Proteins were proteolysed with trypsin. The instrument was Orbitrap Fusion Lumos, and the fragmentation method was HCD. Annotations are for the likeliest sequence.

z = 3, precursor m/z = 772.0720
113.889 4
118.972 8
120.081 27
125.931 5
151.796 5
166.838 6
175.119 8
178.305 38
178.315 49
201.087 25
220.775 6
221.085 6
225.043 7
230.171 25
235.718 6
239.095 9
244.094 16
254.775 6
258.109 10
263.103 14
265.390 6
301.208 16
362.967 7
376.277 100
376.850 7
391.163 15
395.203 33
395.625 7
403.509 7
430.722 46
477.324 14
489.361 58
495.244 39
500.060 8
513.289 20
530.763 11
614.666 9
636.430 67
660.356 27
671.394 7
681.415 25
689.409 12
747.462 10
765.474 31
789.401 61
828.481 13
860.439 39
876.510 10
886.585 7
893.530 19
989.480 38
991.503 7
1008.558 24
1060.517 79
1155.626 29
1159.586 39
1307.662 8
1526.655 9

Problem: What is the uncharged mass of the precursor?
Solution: Computed: 2313.194 Da. Method: (m/z − 1.00728) × 3.

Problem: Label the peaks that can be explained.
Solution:
376.277	y1 +K[TMT6plex]
489.361	y2 +I
636.430	y3 +F
765.474	y4 +E
893.530	y5 +Q
1008.558	y6 +D
1155.626	y7 +F
301.208	b1 +[TMT6plex]-A
513.289	b3 +PD
660.356	b4 +F
789.401	b5 +E
860.439	b6 +A
989.480	b7 +E
1060.517	b8 +A
1159.586	b9 +V
747.462	y4-H2O
876.510	y5-NH3
201.087	internal EA
244.094	internal DQ
258.109	internal QE
263.103	internal DF
391.163	internal FDQ
120.081	imm F
230.171	whole tag

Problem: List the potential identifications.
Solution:
  [TMT6plex]-APDFEAEAVFDQEFIK[TMT6plex]	0.99

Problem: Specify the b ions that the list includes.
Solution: b1, b3, b4, b5, b6, b7, b8 and b9.

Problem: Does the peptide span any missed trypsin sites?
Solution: None were missed.